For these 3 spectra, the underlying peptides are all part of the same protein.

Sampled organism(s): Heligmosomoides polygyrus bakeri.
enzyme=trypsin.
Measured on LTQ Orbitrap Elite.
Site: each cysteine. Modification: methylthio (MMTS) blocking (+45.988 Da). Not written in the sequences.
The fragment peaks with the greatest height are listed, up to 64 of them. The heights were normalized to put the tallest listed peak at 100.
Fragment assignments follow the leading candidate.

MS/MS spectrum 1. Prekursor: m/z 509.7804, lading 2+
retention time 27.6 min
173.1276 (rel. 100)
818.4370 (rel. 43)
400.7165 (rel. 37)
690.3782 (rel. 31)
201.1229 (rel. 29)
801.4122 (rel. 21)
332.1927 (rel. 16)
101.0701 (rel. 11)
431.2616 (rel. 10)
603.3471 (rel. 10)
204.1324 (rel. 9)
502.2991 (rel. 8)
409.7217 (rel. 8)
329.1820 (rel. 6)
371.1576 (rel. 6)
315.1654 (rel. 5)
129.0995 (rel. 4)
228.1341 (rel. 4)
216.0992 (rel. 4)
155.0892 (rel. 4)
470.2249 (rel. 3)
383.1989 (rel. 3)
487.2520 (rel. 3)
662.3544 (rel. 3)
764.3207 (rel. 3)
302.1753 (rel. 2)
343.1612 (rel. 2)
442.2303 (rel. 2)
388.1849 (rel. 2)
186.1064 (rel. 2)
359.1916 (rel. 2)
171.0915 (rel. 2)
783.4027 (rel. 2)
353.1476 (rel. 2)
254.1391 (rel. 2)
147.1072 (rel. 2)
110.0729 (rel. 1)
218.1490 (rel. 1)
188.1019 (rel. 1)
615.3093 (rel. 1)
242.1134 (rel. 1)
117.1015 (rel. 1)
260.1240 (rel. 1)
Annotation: y2 at 204.1324, y3 at 332.1927, y4 at 431.2616, y5 at 502.2991, y6 at 603.3471, y6++ at 302.1753, y7 at 690.3782, y8 at 818.4370, y8++ at 409.7217, b2 at 201.1229, b3 at 329.1820, y3-NH3 at 315.1654, y8-NH3 at 801.4122, y8-H2O++ at 400.7165, a2 at 173.1276, internal QS-CO at 188.1019, internal QS at 216.0992, internal VQ at 228.1341, internal STA-H2O at 242.1134, internal STA at 260.1240, internal STAV at 359.1916, internal QSTA at 388.1849, imm Q at 101.0701
Putative peptide: TVQSTAVQGK 99%

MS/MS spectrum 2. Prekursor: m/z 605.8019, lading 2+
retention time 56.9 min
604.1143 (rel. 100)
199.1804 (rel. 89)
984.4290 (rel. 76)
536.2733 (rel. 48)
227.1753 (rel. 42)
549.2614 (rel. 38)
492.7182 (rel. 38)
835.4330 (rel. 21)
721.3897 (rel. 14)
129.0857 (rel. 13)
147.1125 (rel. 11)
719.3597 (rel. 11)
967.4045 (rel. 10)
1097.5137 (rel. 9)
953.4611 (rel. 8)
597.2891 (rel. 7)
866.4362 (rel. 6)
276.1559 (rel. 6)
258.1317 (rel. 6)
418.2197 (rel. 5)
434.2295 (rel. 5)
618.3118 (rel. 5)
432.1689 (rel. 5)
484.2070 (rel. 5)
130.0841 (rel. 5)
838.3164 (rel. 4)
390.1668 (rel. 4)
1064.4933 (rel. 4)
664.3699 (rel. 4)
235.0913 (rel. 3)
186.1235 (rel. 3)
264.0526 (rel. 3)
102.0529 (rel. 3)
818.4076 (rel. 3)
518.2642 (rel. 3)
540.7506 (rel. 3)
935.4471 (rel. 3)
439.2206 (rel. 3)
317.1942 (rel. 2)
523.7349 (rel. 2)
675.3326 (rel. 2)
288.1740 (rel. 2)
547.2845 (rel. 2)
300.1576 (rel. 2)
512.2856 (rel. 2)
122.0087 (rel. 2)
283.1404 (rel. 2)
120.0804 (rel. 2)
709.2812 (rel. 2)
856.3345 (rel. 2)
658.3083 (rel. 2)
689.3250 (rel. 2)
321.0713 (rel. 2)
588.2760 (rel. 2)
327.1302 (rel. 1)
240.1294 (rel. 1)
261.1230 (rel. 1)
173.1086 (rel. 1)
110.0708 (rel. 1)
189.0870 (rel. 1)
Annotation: y1 at 147.1125, y2 at 276.1559, y3 at 439.2206, y4 at 536.2733, y5 at 664.3699, y6 at 721.3897, y7 at 835.4330, y7++ at 418.2197, y8 at 984.4290, y8++ at 492.7182, y9 at 1097.5137, y9++ at 549.2614, b2 at 227.1753, b6 at 675.3326, b8 at 935.4471, b9 at 1064.4933, y1-NH3 at 130.0841, y4-H2O at 518.2642, y7-NH3 at 818.4076, y8-NH3 at 967.4045, y8-NH3++ at 484.2070, y9-NH3++ at 540.7506, b6-NH3 at 658.3083, a2 at 199.1804, prec-NH3++ at 597.2891, internal GK at 186.1235, internal PY at 261.1230, internal CNG at 321.0713, internal PYE at 390.1668
Putative peptide: LLCNGKPYEK 99%

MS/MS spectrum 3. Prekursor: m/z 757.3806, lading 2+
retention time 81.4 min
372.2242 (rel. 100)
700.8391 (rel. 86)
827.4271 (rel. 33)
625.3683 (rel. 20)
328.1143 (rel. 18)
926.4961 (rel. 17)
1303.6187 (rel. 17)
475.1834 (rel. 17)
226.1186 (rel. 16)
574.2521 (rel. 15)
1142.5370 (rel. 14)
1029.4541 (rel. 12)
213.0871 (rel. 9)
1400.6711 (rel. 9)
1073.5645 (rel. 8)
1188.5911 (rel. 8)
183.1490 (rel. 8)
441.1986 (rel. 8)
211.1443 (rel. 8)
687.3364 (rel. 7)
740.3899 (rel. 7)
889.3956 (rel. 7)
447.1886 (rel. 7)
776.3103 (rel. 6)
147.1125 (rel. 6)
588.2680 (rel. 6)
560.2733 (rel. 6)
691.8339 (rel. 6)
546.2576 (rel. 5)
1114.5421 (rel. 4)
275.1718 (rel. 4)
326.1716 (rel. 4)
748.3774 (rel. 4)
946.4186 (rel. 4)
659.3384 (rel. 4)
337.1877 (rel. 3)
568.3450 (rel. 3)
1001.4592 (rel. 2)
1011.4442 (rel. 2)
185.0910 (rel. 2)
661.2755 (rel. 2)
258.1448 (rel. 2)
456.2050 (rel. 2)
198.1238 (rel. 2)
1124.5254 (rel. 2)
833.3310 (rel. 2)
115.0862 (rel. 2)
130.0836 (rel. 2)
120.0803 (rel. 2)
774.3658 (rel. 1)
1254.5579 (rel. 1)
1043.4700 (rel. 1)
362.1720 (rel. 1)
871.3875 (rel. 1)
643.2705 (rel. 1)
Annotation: y1 at 147.1125, y2 at 275.1718, y3 at 372.2242, y5 at 568.3450, y6 at 625.3683, y7 at 740.3899, y8 at 827.4271, y9 at 926.4961, y10 at 1073.5645, y11 at 1188.5911, y12 at 1303.6187, y13 at 1400.6711, y13++ at 700.8391, b2 at 211.1443, b3 at 326.1716, b4 at 441.1986, b5 at 588.2680, b6 at 687.3364, b7 at 774.3658, b8 at 889.3956, b9 at 946.4186, b10 at 1043.4700, b11 at 1142.5370, y2-NH3 at 258.1448, y13-H2O++ at 691.8339, b8-H2O at 871.3875, b11-H2O at 1124.5254, a2 at 183.1490, a5 at 560.2733, a6 at 659.3384, a11 at 1114.5421, prec-H2O++ at 748.3774, internal PD-CO at 185.0910, internal PQ-CO at 198.1238, internal PD at 213.0871, internal PQ at 226.1186, internal PDD at 328.1143, internal DFV at 362.1720, internal PDDF at 475.1834, internal PDDFV at 574.2521, imm F at 120.0803
Putative peptide: IPDDFVSDGPVPQK 99%

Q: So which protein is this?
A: Transthyretin-like family protein (HPBE_LOCUS18023, A0A183G854).

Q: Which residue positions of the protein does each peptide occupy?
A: TVQSTAVQGK (23-32), LLCNGKPYEK (33-42), IPDDFVSDGPVPQK (106-119).

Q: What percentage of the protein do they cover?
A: The coverage comes to 34 of 141 residues, or 24%.